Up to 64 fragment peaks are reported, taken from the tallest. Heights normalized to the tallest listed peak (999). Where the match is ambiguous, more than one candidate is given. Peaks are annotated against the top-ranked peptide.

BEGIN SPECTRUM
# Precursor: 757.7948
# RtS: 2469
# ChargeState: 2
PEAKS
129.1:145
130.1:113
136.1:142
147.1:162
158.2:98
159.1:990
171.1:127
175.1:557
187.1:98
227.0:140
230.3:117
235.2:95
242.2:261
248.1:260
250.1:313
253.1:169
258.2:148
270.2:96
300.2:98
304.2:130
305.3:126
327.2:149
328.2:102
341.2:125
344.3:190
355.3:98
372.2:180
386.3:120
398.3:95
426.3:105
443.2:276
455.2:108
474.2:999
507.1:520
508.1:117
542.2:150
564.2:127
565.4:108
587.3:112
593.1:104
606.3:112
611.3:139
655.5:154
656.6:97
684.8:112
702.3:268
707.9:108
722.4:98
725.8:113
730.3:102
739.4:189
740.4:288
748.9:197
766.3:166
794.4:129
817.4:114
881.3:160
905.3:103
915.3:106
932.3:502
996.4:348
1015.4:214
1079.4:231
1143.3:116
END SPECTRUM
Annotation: y1 175.1, y4 507.1, y5 606.3, y6 766.3, y7 881.3, y8 996.4, y9 1143.3, b4 372.2, y2-H2O 304.2, a3 or y1-NH3 158.2, precursor-H2O++ 748.9, immonium W 159.1, y4 isotope 508.1
Rank 1: GGAWM[Oxidation]DDC[Carbamidomethyl]VGQM[Oxidation]R (0.99)
Modified residues: oxidation on M5, carbamidomethylation on C8 and oxidation on M12
Molecular formula: C59H91N19O22S3
Calculated mass: 1513.5748 Da
Error: +0.2 ppm
Matched intensity: 30%
Bond coverage: 7 of 12
Measured neutral mass: 1513.575 Da
Stretches of unproven order: G1-W4, G10-M12

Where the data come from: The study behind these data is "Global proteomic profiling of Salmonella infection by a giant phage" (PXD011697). The sample was taken from Salmonella phage SPN3US. Proteins were cut into peptides with trypsin. Data acquired on Orbitrap Fusion Lumos. Expect fragment mass errors of up to 0.5 m/z.